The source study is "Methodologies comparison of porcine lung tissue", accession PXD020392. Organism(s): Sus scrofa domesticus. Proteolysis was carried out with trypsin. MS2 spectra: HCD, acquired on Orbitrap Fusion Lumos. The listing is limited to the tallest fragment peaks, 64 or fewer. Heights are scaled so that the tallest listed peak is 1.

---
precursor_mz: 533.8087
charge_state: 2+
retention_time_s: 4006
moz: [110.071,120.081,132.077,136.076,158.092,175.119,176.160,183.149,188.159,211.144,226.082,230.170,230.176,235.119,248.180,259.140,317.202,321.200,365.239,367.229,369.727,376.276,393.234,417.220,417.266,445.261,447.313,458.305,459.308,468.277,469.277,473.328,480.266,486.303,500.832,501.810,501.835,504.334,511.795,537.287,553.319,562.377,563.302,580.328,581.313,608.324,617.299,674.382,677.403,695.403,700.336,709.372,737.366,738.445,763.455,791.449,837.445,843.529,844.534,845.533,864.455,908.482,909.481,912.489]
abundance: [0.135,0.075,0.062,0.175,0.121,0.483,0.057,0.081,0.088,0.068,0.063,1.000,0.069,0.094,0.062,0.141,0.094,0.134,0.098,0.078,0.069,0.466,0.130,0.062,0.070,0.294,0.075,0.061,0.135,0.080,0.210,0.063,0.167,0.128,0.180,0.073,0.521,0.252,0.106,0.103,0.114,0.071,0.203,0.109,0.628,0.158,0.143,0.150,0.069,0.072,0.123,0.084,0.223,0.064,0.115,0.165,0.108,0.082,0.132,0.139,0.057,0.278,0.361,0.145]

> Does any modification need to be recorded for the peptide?
Yes, it carries a TMT 6/10/11-plex tag on the N-terminus.

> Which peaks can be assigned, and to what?
136.076 is imm Y; 158.092 is y1-NH3; 175.119 is y1; 230.170 is intact tag; 259.140 is y2-NH3; 365.239 is a1; 393.234 is b1; 469.277 is y4-NH3; 480.266 is b2; 486.303 is y4; 553.319 is a3; 563.302 is b3-H2O; 581.313 is b3; 674.382 is y6; 763.455 is a5; 791.449 is b5

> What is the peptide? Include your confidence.
- (tmt)-YSTPLTR (98%)

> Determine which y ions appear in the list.
y1, y4 and y6.

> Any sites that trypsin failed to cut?
No site was missed.

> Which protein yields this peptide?
Amine oxidase (A0A480YBM4), residues 446 to 452 (shared; other genes: 12).